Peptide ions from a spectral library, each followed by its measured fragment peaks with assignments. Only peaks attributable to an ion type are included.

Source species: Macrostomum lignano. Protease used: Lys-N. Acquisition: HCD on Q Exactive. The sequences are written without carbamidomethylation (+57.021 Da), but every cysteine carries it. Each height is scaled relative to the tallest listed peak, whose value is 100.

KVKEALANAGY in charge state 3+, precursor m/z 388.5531
101.072	2	internal AG-CO
101.108	1	a(1)+
102.056	3	imm. E
129.066	1	internal AG
136.076	100	imm. Y
157.134	5	internal AL-CO
158.093	5	internal AN-CO
182.082	51	y(1)+
185.129	4	internal AL
186.088	9	internal AN
201.088	2	internal EA
228.171	3	b(2)+
239.103	11	y(2)+
257.125	1	internal ANA
370.738	2	b(7)++
419.246	7	b(8)-NH3++
427.759	4	b(8)++
556.347	2	b(5)+
669.433	2	b(6)+
740.468	4	b(7)+
854.512	3	b(8)+
P(correct): 99%

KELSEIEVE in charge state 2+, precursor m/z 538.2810
102.056	38	imm. E
130.050	32	y(1)-H2O+
148.061	100	y(1)+
183.113	8	internal LS-H2O
199.072	2	internal SE-H2O
201.124	10	internal LS
215.139	4	internal EL-CO
217.082	5	internal SE
229.119	6	y(2)-H2O+
230.150	2	a(2)+
240.135	7	b(2)-H2O+
243.134	10	internal EL
247.129	39	y(2)+
258.145	7	b(2)+
312.156	6	internal ELS-H2O
330.166	10	internal ELS
353.219	6	b(3)-H2O+
371.229	10	b(3)+
372.177	3	internal EIE
440.251	3	b(4)-H2O+
443.251	4	internal LSEI
458.262	3	b(4)+
459.209	9	internal ELSE
559.310	3	a(5)+
569.294	7	b(5)-H2O+
587.305	25	b(5)+
672.393	5	a(6)+
682.379	6	b(6)-H2O+
700.389	23	b(6)+
801.437	4	a(7)+
811.422	7	b(7)-H2O+
829.432	37	b(7)+
928.502	4	b(8)+
P(correct): 99%

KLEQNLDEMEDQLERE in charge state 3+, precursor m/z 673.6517
101.072	27	imm. Q
102.056	80	imm. E
104.053	91	imm. M
130.050	16	y(1)-H2O+
148.061	19	y(1)+
201.124	14	internal LD-CO
227.067	21	internal DE-H2O
228.135	14	internal NL
229.119	15	internal LD
233.096	13	internal EM-CO
242.187	11	b(2)+
243.134	12	internal LE
244.093	34	internal DQ
245.077	38	internal DE
261.091	20	internal EM
287.136	12	y(2)-NH3+
304.162	71	y(2)+
328.672	10	y(5)-H2O++
371.229	13	b(3)+
376.118	11	internal DEM
415.195	11	y(3)-H2O+
433.205	80	y(3)+
546.289	80	y(4)+
596.305	21	b(5)-NH3+
613.331	26	b(5)+
656.336	12	y(5)-H2O+
657.321	34	y(5)-NH3+
726.417	18	b(6)+
771.365	13	y(6)-H2O+
789.375	100	y(6)+
841.443	51	b(7)+
900.407	24	y(7)-H2O+
918.418	68	y(7)+
953.463	11	b(8)-NH3+
970.486	68	b(8)+
1049.458	24	y(8)+
1101.526	20	b(9)+
P(correct): 99%

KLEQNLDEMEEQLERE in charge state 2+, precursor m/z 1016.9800
101.072	18	imm. Q
101.108	27	a(1)+
102.056	14	imm. E
214.192	13	a(2)+
215.139	12	internal LE-CO
224.176	27	b(2)-H2O+
225.160	18	b(2)-NH3+
240.098	27	internal EQ-H2O
242.187	46	b(2)+
243.110	11	internal QN
243.134	21	internal LE
258.109	31	internal EQ
287.135	15	y(2)-NH3+
304.162	83	y(2)+
353.219	53	b(3)-H2O+
354.142	31	internal EQN-H2O
371.194	13	internal LEQ
371.230	62	b(3)+
372.151	15	internal EQN
433.205	43	y(3)+
482.261	23	b(4)-NH3+
485.236	14	internal LEQN
499.288	20	b(4)+
546.289	41	y(4)+
596.305	38	b(5)-NH3+
613.332	13	b(5)+
674.348	53	y(5)+
698.422	14	a(6)+
709.390	18	b(6)-NH3+
726.416	23	b(6)+
803.391	51	y(6)+
841.443	38	b(7)+
932.434	46	y(7)+
970.487	11	b(8)+
1007.974	20	parent-H2O++
1008.471	56	parent-NH3++
1063.474	59	y(8)+
1174.506	15	y(9)-H2O+
1192.516	73	y(9)+
1307.543	100	y(10)+
1420.629	43	y(11)+
1534.672	44	y(12)+
1645.707	16	y(13)-NH3+
1662.729	22	y(13)+
1791.774	22	y(14)+
1904.854	10	y(15)+
P(correct): 99%